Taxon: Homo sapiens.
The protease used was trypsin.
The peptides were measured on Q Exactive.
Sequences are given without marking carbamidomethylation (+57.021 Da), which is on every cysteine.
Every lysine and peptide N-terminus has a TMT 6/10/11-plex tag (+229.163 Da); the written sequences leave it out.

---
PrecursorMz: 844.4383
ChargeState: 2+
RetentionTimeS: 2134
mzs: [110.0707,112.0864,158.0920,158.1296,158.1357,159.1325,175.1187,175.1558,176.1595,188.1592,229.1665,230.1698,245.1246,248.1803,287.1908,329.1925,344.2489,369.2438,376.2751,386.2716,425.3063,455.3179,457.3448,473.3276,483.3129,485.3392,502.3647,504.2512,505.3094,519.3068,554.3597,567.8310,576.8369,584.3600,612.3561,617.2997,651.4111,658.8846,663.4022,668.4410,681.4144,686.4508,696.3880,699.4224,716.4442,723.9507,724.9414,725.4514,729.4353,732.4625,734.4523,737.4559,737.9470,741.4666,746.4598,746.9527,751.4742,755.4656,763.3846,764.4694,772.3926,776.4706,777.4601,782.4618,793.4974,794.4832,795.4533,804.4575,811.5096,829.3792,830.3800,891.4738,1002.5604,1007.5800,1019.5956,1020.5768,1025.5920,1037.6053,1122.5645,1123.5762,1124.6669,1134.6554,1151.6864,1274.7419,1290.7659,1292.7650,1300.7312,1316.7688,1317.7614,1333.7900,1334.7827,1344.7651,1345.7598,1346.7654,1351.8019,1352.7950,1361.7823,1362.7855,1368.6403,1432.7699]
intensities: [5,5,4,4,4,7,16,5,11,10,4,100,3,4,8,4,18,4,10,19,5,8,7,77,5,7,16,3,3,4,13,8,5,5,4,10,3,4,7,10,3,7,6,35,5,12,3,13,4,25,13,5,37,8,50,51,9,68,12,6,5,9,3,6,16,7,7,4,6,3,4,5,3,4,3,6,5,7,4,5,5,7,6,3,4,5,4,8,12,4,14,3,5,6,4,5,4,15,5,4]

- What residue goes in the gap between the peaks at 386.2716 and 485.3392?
  The interval measures 99.0676 and matches valine (V), residue mass 99.0684.

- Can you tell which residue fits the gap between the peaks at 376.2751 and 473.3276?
  The distance between the peaks is 97.0525, which fits the residue mass of proline (P), 97.0528.

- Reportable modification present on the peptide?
  The answer is yes: phosphorylation on S3 and phosphorylation on T5.

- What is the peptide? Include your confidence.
  RVS[+79.9663]RT[+79.9663]PEPK
Reliability: very strong

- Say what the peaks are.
  - 112.0864: imm. R-NH3
- 230.1698: whole tag
- 376.2751: y1
- 386.2716: b1
- 455.3179: y2-H2O
- 457.3448: a2
- 473.3276: y2
- 485.3392: b2
- 554.3597: b3-H3PO4
- 584.3600: y3-H2O
- 681.4144: y4-H2O
- 699.4224: y4
- 782.4618: y5-H3PO4
- 795.4533: precursor-H3PO4++
- 891.4738: b5-H3PO4

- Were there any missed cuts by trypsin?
  2 skipped, after R1 and R4.